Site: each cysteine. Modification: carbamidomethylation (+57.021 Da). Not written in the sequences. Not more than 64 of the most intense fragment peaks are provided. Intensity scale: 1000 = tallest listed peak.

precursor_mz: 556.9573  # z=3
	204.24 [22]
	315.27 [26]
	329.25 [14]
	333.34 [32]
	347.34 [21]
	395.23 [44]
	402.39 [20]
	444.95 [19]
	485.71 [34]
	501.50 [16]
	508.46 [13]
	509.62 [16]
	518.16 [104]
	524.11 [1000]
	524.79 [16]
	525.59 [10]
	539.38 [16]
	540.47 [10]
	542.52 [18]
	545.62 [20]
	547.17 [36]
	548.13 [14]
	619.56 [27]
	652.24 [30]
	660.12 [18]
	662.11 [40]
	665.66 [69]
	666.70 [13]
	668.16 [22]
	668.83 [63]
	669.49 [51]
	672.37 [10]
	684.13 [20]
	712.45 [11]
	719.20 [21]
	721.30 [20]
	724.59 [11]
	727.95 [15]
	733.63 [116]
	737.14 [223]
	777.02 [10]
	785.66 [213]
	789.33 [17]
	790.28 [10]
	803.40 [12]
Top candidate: VPE[Methyl]TNLLVHGFDEGK (0.75)
Neutral mass: 1667.850 Da
Assignments: 204.24 = y2 | 333.34 = y3 | 652.24 = y6 | 395.23 = y7^2+ | 665.66 = y12^2+ | 737.14 = y13^2+ | 785.66 = y14^2+ | 524.11 = y14^3+ | 733.63 = b13^2+ | 315.27 = y3-18 | 518.16 = y14-18^3+

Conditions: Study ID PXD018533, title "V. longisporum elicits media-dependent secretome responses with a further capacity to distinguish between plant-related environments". The sample comes from Verticillium longisporum. Recorded for this sample: strain: Vl43; material: culture supernatant (exoproteome); medium: simulated xylem medium; time: 4 days in test medium after 4 days pre-culture. The digest was prepared with trypsin. MS instrument: LTQ Orbitrap Velos | fragmentation: CID. Fragment m/z values are accurate only to about 0.5.